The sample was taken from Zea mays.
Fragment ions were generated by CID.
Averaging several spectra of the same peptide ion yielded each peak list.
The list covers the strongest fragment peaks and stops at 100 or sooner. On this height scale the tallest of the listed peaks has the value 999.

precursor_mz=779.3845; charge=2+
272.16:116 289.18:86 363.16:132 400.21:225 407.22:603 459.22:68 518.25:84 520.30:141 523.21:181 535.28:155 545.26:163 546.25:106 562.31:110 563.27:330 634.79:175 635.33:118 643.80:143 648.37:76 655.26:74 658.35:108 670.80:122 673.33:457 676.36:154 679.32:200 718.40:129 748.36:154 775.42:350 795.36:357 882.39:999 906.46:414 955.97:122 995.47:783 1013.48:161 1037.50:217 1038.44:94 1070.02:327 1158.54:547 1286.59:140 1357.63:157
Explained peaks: y3 407.22, y4 520.30, y5 635.33, y6 795.36, y7 882.39, y8 995.47, y9 1158.54, y10 1286.59, y10(2+) 643.80, y11 1357.63, y11(2+) 679.32, b3 272.16, b4 400.21, b5 563.27, b6 676.36, b9 1038.44, y10-H2O(2+) 634.79, y11-NH3(2+) 670.80, b5-H2O 545.26, b5-NH3 546.25, b6-H2O 658.35, a5 535.28, a6 648.37, internal AQY 363.16
Shortlist:
  SIAQYLSC[+57.0215]DLPYK	0.99
PTMs: carbamidomethylation on C8 | Molecular formula: C70H108N16O22S | Residues the ladder does not order: S1-I2, P11-K13